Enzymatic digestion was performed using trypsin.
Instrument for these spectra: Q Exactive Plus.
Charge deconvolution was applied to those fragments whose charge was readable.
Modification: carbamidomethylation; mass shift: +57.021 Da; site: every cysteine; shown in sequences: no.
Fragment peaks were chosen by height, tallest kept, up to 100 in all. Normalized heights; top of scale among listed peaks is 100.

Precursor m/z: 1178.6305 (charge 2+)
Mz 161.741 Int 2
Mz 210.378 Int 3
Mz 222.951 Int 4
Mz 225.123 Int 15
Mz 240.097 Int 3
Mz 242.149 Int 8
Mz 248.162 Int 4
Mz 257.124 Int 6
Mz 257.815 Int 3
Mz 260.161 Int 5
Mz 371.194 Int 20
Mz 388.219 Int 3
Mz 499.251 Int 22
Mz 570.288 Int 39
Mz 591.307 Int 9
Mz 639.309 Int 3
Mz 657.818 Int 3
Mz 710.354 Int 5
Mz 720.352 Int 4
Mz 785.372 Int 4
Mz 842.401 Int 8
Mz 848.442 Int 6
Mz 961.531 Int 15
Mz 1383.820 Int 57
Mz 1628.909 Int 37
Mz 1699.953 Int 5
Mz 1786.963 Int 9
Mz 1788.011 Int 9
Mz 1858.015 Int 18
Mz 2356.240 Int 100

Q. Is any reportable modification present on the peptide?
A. Yes, this peptide carries acetylation on the N-terminus.

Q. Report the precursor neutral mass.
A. A neutral mass of 2355.246 Da follows from (m/z − 1.00728) × 2.

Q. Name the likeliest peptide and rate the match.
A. [+42.0106]-SIQQASAGGMPVLILKEGASQTK
P(correct): 0.99

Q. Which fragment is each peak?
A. 248.16 [y2]; 591.31 [y6]; 720.35 [y7]; 848.44 [y8]; 961.53 [y9]; 1383.82 [y13]; 1628.91 [y16]; 1699.95 [y17]; 1786.96 [y18]; 1858.02 [y19]; 371.19 [b3]; 499.25 [b4]; 570.29 [b5]; 785.37 [b8]; 842.40 [b9]; 225.12 [b2-H2O]; 639.31 [b6-H2O]; 710.35 [b7-H2O]; 2356.24 [precursor]; 242.15 [IQ internal]; 257.12 [QQ internal]

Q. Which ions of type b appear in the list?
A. b3, b4, b5, b8 and b9.

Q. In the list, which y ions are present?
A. y2, y6, y7, y8, y9, y13, y16, y17, y18 and y19.